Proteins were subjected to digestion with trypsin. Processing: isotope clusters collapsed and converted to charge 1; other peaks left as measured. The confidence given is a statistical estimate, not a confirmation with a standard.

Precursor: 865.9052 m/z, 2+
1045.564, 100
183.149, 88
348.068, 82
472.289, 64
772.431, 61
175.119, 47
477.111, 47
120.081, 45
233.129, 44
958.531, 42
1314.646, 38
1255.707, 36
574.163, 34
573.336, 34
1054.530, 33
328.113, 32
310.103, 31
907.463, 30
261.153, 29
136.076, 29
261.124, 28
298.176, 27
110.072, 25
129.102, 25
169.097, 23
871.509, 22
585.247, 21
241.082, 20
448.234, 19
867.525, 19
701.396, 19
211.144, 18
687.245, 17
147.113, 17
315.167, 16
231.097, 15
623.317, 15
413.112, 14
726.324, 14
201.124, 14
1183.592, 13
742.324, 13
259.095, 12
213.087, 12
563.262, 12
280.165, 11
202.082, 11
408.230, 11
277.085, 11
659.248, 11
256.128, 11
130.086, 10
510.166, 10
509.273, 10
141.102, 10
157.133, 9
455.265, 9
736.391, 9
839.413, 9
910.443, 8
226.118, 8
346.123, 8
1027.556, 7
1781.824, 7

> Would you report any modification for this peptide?
No, nothing to report.

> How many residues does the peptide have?
The peptide has 16 residues.

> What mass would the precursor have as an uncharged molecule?
First m/z − 1.00728, then × 2: 1729.796 Da.

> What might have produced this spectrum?
EESAPYFGNLNTFGGK (almost certain, 99%)

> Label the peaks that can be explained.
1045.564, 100 unknown
183.149, 88 unknown
348.068, 82 unknown
472.289, 64 unknown
772.431, 61 unknown
175.119, 47 unknown
477.111, 47 unknown
120.081, 45 Imm-F
233.129, 44 unknown
958.531, 42 unknown
1314.646, 38 y12
1255.707, 36 unknown
574.163, 34 unknown
573.336, 34 unknown
1054.530, 33 y10
328.113, 32 b3-H2O
310.103, 31 unknown
907.463, 30 y9
261.153, 29 y3
136.076, 29 Imm-Y
261.124, 28 unknown
298.176, 27 unknown
110.072, 25 unknown
129.102, 25 y1-H2O
169.097, 23 unknown
871.509, 22 unknown
585.247, 21 unknown
241.082, 20 b2-H2O
448.234, 19 unknown
867.525, 19 unknown
701.396, 19 unknown
211.144, 18 unknown
687.245, 17 unknown
147.113, 17 y1
315.167, 16 unknown
231.097, 15 a2
623.317, 15 y6
413.112, 14 unknown
726.324, 14 unknown
201.124, 14 unknown
1183.592, 13 unknown
742.324, 13 unknown
259.095, 12 b2
213.087, 12 unknown
563.262, 12 unknown
280.165, 11 unknown
202.082, 11 unknown
408.230, 11 y4
277.085, 11 unknown
659.248, 11 unknown
256.128, 11 int SAP
130.086, 10 y1-NH3
510.166, 10 unknown
509.273, 10 y5
141.102, 10 unknown
157.133, 9 unknown
455.265, 9 unknown
736.391, 9 y7
839.413, 9 unknown
910.443, 8 unknown
226.118, 8 unknown
346.123, 8 b3
1027.556, 7 unknown
1781.824, 7 unknown